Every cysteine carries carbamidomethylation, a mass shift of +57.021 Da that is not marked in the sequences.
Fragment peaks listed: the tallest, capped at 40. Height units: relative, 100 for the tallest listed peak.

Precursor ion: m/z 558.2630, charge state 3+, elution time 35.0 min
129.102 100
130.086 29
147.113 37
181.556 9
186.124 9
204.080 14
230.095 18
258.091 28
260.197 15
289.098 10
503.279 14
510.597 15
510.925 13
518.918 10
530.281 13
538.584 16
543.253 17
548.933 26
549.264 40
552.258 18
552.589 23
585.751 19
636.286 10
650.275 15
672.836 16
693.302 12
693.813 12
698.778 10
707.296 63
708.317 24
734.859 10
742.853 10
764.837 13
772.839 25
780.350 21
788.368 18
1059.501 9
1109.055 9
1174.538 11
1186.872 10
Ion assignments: y1-H2O = 129.102 | y1-NH3 = 130.086 | y1 = 147.113 | y2 = 260.197 | y4 = 503.279 | p-H2O(3+) = 552.258 | p-NH3(3+) = 552.589 | y14(2+) = 780.350
Plausible peptides:
1. IDASM(ox)DSSTVFENIK, probable, 90%
Modifications: oxidation on M5
Molecular formula: C70H113N17O28S
Precursor error: +0.6 ppm
Intensity explained: 33%
Order not fixed by the main ion series: D2-F11, E12-N13

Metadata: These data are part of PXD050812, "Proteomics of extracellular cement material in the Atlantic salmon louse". The sample under study is from Lepeophtheirus salmonis. The study characterises major vault protein paralogues in the salmon louse and their expression across tissues. A single gel band at about 100 kDa from cement of adult female lice was analysed by proteomics to identify the protein. Experimental condition: material: cement (egg string material); time: adult female; extract: SDS-PAGE gel band at 100 kDa. Digestion of the proteins employed trypsin. The instrument in this experiment was Orbitrap Eclipse; ions were fragmented by HCD.